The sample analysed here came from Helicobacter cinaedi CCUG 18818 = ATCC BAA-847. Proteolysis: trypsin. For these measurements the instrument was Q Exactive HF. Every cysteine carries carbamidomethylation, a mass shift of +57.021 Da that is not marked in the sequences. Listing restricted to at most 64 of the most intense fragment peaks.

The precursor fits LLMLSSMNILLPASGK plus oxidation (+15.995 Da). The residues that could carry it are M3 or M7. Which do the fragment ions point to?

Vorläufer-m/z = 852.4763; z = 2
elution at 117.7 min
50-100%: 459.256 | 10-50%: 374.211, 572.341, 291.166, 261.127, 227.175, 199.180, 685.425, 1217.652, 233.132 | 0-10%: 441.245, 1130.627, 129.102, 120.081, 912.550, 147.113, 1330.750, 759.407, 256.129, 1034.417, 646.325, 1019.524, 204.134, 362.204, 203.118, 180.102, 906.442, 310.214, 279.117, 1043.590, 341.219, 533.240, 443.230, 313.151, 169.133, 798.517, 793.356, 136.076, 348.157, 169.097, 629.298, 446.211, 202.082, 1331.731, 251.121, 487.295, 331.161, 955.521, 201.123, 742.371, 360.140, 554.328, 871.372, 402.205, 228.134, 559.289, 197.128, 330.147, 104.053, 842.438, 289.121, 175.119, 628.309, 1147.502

LLM[Oxidation]LSSMNILLPASGK, modified at M3. Fits M3, not M7: b3 at 374.211, y11 at 1130.627 and y12 at 1217.652.

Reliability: very strong, 99%
Identified fragments: 459.26 = y5 | 374.21 = b3 | 572.34 = y6 | 291.17 = y3 | 261.13 = int LM[Oxidation] | 227.18 = b2 | 199.18 = a2 | 685.43 = y7 | 1217.65 = y12 | 233.13 = int LM[Oxidation]-CO | 441.25 = y5-H2O | 1130.63 = y11 | 129.10 = y1-H2O | 912.55 = y9 | 147.11 = y1 | 1330.75 = y13 | 256.13 = int PAS | 1019.52 = b9 | 204.13 = y2 | 362.20 = y4 | 906.44 = b8 | 310.21 = b3-CH4SO | 1043.59 = y10 | 341.22 = int NIL | 313.15 = int PASG | 798.52 = y8 | 348.16 = int M[Oxidation]LS | 169.10 = int PA | 487.30 = b4 | 201.12 = int LS | 554.33 = y6-H2O | 228.13 = int NI | 330.15 = int M[Oxidation]LS-H2O | 104.05 = M immonium